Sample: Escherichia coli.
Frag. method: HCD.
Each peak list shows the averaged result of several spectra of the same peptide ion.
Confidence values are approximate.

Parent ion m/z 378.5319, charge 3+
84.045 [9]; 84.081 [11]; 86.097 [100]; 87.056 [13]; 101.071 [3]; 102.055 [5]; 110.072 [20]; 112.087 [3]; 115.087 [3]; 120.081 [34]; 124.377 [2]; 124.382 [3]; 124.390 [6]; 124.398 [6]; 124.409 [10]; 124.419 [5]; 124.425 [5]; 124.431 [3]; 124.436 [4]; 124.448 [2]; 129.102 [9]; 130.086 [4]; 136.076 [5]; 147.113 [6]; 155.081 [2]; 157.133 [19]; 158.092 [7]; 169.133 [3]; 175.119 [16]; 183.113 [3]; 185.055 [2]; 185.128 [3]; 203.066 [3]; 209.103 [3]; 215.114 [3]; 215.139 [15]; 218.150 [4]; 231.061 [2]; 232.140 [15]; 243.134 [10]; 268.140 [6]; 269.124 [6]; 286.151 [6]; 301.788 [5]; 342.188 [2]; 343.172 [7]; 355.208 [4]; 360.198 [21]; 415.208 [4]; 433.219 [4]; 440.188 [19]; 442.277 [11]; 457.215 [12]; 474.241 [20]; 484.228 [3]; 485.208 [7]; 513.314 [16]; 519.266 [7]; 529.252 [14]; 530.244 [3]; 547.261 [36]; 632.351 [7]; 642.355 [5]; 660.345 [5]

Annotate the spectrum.
175.119 y1 +R; 232.140 y2 +G; 360.198 y3 +Q; 474.241 y4 +N; 286.151 b2 +ER; 433.219 b3 +F; 547.261 b4 +N; 660.345 b5 +L; 158.092 y1-NH3; 215.114 y2-NH3; 342.188 y3-H2O; 343.172 y3-NH3; 457.215 y4-NH3; 268.140 b2-H2O; 269.124 b2-NH3; 415.208 b3-H2O; 529.252 b4-H2O; 102.055 a1; 519.266 a4; 632.351 a5; 84.045 immonium E-H2O; 86.097 immonium L/I; 87.056 immonium N; 101.071 immonium Q; 112.087 immonium R-NH3; 120.081 immonium F

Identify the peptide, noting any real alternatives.
ERFNLNQGR (almost certain, 99%)

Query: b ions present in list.
b2, b3, b4 and b5.

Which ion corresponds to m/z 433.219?
The identity of the m/z 433.219 peak is b3: the first 3 residues (ERF), charge 1+.

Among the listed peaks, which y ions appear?
y1, y2, y3 and y4.

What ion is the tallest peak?
m/z 86.097 represents immonium L/I, namely the immonium ion of leucine or isoleucine.